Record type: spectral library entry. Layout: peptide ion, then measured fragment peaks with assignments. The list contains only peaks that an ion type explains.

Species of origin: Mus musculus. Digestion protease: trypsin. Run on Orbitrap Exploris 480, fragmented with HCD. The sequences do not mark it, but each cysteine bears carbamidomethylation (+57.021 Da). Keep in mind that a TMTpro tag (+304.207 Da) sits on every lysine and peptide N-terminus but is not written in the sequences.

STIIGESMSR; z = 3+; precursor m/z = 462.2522
102.055 : 9 = Imm-E
104.053 : 6 = Imm-M
112.087 : 5 = Imm-R-NH3
158.092 : 9 = y1-NH3
159.076 : 9 = GE-CO internal
171.113 : 5 = IG internal
175.119 : 26 = y1
187.071 : 11 = GE internal
191.085 : 6 = SM-CO internal
219.080 : 6 = SM internal
245.124 : 15 = y2-NH3
256.093 : 6 = GES-H2O internal
262.151 : 9 = y2
274.103 : 12 = GES internal
305.214 : 11 = whole tag
392.246 : 29 = b1
393.191 : 6 = y3
465.299 : 16 = a2
475.283 : 32 = b2-H2O
480.223 : 36 = y4
493.294 : 100 = b2
578.383 : 27 = a3
588.367 : 12 = b3-H2O
606.378 : 59 = b3
609.266 : 12 = y5
648.277 : 10 = y6-H2O
666.287 : 95 = y6
779.371 : 25 = y7
How sure: 99%